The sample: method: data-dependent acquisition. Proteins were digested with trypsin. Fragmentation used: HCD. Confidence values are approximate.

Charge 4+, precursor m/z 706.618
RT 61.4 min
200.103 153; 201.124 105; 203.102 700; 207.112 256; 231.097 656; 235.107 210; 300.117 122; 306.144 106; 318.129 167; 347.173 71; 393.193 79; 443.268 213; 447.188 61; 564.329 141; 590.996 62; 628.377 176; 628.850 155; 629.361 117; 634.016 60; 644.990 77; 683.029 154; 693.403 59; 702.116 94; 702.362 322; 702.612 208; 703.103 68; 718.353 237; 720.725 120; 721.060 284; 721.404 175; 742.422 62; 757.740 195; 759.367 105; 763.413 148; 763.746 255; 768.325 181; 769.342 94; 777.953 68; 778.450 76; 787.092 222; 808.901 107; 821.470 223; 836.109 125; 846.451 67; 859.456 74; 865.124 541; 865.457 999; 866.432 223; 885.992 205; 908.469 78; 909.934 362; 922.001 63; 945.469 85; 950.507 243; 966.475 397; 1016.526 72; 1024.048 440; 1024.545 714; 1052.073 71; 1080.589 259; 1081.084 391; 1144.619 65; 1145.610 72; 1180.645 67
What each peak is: 628.377 (y6) | 443.268 (y8++ +TR) | 564.329 (y10++ +IE) | 628.850 (y11++ +E) | 721.404 (y12++ +K[+57.0215]) | 777.953 (y13++ +L) | 821.470 (y14++ +S) | 885.992 (y15++ +E) | 590.996 (y15+++) | 950.507 (y16++ +E) | 634.016 (y16+++) | 1024.048 (y17++ +F) | 683.029 (y17+++) | 1080.589 (y18++ +L) | 720.725 (y18+++) | 1144.619 (y19++ +Q) | 763.413 (y19+++) | 787.092 (y20+++ +A) | 836.109 (y21+++ +F) | 865.124 (y22+++ +S) | 231.097 (b2 +TE) | 318.129 (b3 +S) | 300.117 (b3-H2O) | 447.188 (b4-H2O) | 759.367 (b7-H2O) | 203.102 (a2) | 702.116 (parent-H2O++++) | 702.362 (parent-NH3++++) | 200.103 (internal AQ) | 201.124 (internal SL) | 207.112 (internal SF-CO) | 235.107 (internal SF) | 306.144 (internal SFA) | 347.173 (internal FAQ) | 702.612 (parent-NH3++++ M+1) | 721.060 (y18+++ M+1) | 763.746 (y19+++ M+1) | 778.450 (y13++ M+1) | 865.457 (y22+++ M+1) | 1024.545 (y17++ M+1) | 1081.084 (y18++ M+1)
ID: TESFAQLFEESLK[+57.0215]EIETRPGSIVR
P(correct): 85%
Mods: carbamidomethylation on K13
Chemical formula: C124H199N33O42
Backbone bonds with an ion: 15 of 23
Neutral mass: 2822.443 Da